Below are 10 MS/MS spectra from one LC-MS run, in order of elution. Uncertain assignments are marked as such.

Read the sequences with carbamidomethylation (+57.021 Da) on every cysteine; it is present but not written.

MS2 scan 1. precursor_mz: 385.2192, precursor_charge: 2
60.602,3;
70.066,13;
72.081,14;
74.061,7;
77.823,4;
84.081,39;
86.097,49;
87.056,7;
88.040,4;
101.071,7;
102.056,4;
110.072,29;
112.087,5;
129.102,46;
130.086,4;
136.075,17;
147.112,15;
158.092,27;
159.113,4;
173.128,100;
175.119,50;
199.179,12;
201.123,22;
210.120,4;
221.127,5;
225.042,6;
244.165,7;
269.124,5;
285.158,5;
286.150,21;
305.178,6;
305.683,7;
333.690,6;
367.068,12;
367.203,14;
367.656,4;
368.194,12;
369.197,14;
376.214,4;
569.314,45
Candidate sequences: no reliable match

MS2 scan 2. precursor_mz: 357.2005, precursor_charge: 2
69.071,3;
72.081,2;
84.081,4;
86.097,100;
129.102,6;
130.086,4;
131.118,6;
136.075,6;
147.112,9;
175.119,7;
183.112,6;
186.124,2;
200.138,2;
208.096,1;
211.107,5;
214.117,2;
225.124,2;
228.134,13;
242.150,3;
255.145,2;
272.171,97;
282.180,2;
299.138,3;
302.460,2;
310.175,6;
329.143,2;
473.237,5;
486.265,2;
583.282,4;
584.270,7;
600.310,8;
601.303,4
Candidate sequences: unknown

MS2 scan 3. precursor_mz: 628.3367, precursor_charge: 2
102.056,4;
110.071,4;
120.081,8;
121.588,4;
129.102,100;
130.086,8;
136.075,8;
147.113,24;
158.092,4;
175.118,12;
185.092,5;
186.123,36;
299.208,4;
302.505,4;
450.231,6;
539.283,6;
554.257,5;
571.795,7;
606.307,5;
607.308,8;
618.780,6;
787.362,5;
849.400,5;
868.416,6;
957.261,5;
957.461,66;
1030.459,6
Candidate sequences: none found

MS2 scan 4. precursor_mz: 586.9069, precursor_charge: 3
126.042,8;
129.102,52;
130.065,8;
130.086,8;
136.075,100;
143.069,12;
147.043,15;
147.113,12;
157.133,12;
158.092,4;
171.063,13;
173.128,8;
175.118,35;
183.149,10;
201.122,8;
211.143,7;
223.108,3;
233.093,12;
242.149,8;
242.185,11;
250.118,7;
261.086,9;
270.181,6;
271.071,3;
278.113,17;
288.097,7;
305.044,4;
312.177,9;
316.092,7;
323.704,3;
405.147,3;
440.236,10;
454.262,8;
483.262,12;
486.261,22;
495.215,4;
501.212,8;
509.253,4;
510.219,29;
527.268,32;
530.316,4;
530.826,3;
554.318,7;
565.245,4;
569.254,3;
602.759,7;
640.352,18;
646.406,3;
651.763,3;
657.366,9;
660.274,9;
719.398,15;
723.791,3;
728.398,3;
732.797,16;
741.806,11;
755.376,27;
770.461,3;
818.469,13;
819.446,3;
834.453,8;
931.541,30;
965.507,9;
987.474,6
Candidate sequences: none found

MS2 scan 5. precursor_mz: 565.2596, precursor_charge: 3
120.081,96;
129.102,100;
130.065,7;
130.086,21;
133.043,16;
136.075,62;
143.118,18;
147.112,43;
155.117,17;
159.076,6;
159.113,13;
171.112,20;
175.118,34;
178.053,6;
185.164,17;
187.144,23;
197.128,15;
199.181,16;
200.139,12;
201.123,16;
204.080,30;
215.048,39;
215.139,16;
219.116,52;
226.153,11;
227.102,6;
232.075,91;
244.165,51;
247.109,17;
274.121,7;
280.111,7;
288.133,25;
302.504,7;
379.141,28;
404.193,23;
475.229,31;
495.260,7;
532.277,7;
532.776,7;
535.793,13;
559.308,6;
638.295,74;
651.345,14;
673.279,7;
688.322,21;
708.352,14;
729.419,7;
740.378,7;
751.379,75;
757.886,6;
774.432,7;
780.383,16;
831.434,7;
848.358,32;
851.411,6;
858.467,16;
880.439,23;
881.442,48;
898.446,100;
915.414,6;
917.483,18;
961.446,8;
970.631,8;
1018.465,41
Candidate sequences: unidentified
Part of the spectrum fits: ACFLYACPK (2+, m/z 565.26): y1 147.112, b2 232.075, y2 244.165, b3 379.141, y3 404.193, y5 638.295, y6 751.379, y7 898.446

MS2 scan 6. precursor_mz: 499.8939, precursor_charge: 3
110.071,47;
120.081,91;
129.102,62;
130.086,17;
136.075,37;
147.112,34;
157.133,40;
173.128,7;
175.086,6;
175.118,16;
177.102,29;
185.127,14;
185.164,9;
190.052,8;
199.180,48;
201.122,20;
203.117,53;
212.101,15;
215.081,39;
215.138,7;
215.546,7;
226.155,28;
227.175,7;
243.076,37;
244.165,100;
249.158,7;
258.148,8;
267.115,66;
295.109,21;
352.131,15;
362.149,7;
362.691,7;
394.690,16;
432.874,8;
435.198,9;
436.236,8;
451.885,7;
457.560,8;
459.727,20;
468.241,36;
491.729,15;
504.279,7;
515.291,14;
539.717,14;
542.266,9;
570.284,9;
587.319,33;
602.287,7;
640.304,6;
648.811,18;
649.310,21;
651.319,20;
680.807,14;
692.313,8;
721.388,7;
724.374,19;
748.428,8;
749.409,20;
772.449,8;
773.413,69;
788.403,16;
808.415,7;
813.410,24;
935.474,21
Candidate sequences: not identified

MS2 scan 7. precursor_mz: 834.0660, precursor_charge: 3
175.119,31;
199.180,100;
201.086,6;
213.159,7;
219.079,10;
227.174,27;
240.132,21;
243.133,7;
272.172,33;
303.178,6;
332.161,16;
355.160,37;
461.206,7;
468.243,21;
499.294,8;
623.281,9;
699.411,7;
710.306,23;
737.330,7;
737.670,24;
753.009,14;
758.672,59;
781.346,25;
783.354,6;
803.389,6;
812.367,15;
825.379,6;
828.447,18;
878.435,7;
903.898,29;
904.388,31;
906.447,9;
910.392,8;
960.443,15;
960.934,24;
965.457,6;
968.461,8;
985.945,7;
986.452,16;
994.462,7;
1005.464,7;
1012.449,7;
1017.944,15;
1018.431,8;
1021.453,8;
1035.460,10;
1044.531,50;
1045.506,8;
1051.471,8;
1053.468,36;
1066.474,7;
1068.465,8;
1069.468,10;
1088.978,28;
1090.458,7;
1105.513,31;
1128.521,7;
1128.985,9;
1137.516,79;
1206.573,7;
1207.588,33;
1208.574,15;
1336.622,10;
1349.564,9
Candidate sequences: unidentified

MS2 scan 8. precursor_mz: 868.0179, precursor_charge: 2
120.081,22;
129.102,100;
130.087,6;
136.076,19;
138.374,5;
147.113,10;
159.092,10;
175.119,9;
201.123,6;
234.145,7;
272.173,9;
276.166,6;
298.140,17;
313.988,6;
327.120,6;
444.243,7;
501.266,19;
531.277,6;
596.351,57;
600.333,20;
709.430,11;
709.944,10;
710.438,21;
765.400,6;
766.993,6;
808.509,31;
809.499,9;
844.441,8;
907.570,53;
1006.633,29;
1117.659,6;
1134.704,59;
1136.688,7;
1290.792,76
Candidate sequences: unidentified

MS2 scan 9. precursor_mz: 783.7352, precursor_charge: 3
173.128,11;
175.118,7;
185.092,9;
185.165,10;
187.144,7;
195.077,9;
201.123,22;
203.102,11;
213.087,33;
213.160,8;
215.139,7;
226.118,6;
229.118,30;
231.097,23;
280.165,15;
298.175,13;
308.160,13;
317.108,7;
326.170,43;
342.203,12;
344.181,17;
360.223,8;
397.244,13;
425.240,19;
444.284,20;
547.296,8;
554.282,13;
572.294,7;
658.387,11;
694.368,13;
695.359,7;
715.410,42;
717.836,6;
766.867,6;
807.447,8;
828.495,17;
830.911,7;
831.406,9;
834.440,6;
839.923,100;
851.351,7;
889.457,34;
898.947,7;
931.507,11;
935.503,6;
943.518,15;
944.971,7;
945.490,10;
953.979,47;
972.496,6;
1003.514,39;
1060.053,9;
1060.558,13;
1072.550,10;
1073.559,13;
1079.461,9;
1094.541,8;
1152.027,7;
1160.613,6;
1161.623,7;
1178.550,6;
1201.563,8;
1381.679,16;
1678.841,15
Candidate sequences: unknown

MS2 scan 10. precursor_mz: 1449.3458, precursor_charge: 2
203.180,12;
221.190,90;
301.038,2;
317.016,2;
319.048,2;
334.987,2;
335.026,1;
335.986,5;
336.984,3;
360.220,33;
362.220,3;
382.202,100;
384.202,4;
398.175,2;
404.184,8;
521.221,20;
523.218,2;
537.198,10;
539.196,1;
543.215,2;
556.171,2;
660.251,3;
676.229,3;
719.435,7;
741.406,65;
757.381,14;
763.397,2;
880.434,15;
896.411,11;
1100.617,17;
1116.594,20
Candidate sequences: no confident match

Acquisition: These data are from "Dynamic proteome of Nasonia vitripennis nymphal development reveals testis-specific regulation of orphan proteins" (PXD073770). The origin of the sample is Nasonia vitripennis. enzyme=trypsin. MS instrument: Q Exactive HF.